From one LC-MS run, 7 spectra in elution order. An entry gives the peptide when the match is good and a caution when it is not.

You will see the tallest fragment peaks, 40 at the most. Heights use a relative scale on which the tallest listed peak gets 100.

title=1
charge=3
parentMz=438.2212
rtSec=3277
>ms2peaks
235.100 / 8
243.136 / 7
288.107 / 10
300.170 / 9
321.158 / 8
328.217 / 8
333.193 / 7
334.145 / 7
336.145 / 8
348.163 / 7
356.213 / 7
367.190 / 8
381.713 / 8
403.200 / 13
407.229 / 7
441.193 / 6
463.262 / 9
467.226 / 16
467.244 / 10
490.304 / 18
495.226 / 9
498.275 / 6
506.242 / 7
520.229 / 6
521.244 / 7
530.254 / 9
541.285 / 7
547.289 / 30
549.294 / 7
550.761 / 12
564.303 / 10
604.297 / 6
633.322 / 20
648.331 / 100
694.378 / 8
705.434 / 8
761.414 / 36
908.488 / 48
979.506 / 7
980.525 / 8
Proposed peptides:
1) ADFAFLTEDRK (99%)
Formula: C59H89N15O19; Precursor error: -3.2 ppm; Explained intensity: 45%; Bond coverage: 5 of 10; Species: Flavobacterium johnsoniae; Order not shown by the fragments: A1-F3, E8-K11
Peak identities: y5 (648.331) | y7 (908.488) | y6 (761.414) | y4 (547.289) | y4-NH3 (530.254) | y8 (979.506) | b3 (334.145)

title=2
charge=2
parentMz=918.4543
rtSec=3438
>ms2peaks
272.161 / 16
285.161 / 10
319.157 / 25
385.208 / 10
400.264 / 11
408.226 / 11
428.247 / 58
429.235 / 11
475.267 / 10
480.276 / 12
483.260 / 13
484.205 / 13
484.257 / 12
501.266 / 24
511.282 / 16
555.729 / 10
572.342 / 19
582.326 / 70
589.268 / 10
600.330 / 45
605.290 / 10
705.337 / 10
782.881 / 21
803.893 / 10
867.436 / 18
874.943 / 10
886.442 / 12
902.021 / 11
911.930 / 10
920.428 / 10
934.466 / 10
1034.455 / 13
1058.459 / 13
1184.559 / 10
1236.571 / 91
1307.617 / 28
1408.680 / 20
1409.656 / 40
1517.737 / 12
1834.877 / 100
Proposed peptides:
1) TAVGVTAPEFSQTDIDGK (90%)
Formula: C79H126N20O30; Precursor error: -0.4 ppm; Explained intensity: 49%; Bond coverage: 5 of 17; Species: Flavobacterium johnsoniae; Order not shown by the fragments: T1-V3, G4-V5, P8-I15, D16-K18
Peak identities: y11 (1236.571) | b7-H2O (582.326) | b5 (428.247) | b7 (600.330) | y12 (1307.617) | y3 (319.157) | y15 2+ (782.881) | y13 (1408.680) | a7 (572.342) | b6-H2O (511.282) | b3 (272.161) | b15 (1517.737)

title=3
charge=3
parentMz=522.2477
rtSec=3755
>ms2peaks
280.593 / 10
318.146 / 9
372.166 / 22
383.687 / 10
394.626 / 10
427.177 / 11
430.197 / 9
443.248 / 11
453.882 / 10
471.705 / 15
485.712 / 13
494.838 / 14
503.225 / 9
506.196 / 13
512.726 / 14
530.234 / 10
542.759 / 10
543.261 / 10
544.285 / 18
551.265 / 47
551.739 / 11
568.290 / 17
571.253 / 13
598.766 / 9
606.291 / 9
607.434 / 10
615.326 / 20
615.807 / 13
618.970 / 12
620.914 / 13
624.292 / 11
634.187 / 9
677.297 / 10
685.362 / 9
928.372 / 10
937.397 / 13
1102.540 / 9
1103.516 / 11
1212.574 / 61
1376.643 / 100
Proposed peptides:
1) STFQWNWAHYPK (90%)
Formula: C76H97N19O18; Precursor error: -3.0 ppm; Explained intensity: 48%; Bond coverage: 4 of 11; Species: Flavobacterium johnsoniae; Order not shown by the fragments: S1-T2, F3-Q4, W5-W7, H9-K12
Peak identities: y10 (1376.643) | y9-NH3 (1212.574) | y8 2+ (551.265) | int NWA (372.166) | y5 (615.326) | y4 (544.285) | b9-NH3 2+ (571.253) | y8-NH3 2+ (542.759) | y8-NH3 2+ 13C (543.261) | b3-H2O (318.146)

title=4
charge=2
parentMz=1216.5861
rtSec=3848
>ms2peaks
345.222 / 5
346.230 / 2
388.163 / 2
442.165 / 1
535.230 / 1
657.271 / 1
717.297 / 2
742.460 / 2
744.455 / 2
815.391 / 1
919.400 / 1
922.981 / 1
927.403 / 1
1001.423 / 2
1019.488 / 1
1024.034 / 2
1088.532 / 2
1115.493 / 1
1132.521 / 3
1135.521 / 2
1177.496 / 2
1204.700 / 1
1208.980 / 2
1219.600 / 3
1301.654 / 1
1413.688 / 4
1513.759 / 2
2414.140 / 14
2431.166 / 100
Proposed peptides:
1) QQMAQFGQVNPSDEEVQGIVAR at M+1 (90%)
Formula: C102H163N31O36S; Explained intensity: 74%; Bond coverage: 6 of 21; Order not shown by the fragments: Q1-M3, A4-Q8, P11-E15, V16-I19, V20-R22
Peak identities: precursor (2431.166) | y3 (345.222) | y13 (1413.688) | b10 (1132.521) | b6-NH3 (717.297) | b3 (388.163) | y7 (742.460) | b10-NH3 (1115.493) | b8 (919.400) | b4-NH3 (442.165)

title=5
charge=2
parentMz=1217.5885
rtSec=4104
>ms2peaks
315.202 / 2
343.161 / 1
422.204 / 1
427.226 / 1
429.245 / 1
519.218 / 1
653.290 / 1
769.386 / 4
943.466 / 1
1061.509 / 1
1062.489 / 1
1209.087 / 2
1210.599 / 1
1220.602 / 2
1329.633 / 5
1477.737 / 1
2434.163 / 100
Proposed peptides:
1) AAGLGDQGVATSSDVFSQQWNPAK (60%)
Peak identities: precursor (2434.163) | b15 (1329.633) | b9 (769.386) | y3 (315.202) | precursor-NH3 2+ (1209.087) | y20 2+ (1061.509) | y4 (429.245) | b8-NH3 (653.290)

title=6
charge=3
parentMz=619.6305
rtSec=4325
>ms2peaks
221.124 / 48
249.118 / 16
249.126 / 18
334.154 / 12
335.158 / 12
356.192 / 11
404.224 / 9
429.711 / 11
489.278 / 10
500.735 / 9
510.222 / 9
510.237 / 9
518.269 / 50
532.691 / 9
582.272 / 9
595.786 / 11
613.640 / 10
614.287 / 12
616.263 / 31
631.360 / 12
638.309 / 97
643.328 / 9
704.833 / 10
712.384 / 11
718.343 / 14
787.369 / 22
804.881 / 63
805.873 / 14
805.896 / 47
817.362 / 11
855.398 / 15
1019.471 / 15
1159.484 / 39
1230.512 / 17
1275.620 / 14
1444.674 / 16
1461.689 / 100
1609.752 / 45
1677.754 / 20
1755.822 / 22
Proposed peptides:
1) TFFWSGLYHNDLNSR (99%)
Formula: C86H117N23O24; Precursor error: +3.0 ppm; Explained intensity: 43%; Bond coverage: 7 of 14; Order not shown by the fragments: S5-Y8, N10-D11, L12-R15
Peak identities: y12 (1461.689) | y11 2+ (638.309) | y13 2+ (804.881) | y14 (1755.822) | b2 (249.126) | y12-NH3 (1444.674) | y7 (855.398) | y6 (718.343) | y11 (1275.620) | int FW (334.154) | y4 (489.278) | b4 (582.272) | y8-H2O 2+ (500.735)

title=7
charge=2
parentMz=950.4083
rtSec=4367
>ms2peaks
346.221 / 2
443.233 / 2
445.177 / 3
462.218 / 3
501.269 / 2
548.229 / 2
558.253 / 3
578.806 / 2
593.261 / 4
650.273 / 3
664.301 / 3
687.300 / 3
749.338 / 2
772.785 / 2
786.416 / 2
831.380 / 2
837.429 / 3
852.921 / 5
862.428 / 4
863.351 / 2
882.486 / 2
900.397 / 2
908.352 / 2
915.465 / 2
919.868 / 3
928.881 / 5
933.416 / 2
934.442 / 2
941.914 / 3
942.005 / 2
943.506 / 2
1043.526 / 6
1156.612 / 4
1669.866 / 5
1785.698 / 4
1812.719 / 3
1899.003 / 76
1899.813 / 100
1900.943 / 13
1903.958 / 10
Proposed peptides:
1) LPTMDEWEYAAMADEK (90%)
Formula: C83H122N18O29S2; Precursor error: -2.4 ppm; Explained intensity: 40%; Bond coverage: 6 of 15; Order not shown by the fragments: L1-M4, W7-A10, A13-K16
Peak identities: precursor (1899.813) | y5 (593.261) | b6 (687.300) | b5 (558.253) | y6 (664.301) | y4 (462.218) | b4 (443.233)

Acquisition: Sample species: Flavobacterium johnsoniae. Outer membrane or OMV proteins digested by FASP with trypsin; nanoLC (C18 Aurora 25 cm, 60 min gradient) on timsTOF Pro with DDA-PASEF. Conditions of this sample: medium: CYE medium. Proteolytic enzyme: trypsin. The spectra were recorded on timsTOF Pro.